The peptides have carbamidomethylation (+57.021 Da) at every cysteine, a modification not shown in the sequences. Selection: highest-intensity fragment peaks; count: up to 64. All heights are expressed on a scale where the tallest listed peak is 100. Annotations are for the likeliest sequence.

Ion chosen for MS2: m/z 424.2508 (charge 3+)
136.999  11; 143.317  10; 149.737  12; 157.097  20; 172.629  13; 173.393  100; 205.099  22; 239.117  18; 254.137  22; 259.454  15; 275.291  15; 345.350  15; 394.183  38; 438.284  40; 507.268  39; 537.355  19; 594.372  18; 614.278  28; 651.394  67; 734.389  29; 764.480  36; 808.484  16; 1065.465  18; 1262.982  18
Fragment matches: 394.183: y3 +HTH; 507.268: y4 +I; 254.137: y4^2; 734.389: y7 +GGI; 438.284: b4; 537.355: b5 +V; 594.372: b6 +G; 651.394: b7 +G; 764.480: b8 +I; 239.117: y2-H2O; 157.097: internal-VG
Match: LRPAVGGIIHTH [confident, 99%]
Mods: none | Chemical formula: C57H95N19O14 | Mass error: -0.0 ppm | Bond coverage: 6 of 11 | Protein match: L-ribulose-5-phosphate 4-epimerase UlaF (ulaF, A0A0D8FSC0) | Position in protein: 85-96 | Taxon: Ferrimicrobium acidiphilum | Precursor neutral mass: 1269.731 Da

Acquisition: Species: Ferrimicrobium acidiphilum DSM 19497. Experimental condition: run type: fraction series; strain: DSM 19497; material: cells; fraction: basic reverse phase fraction 10. Protease used: trypsin. These are HCD spectra acquired on Orbitrap Fusion.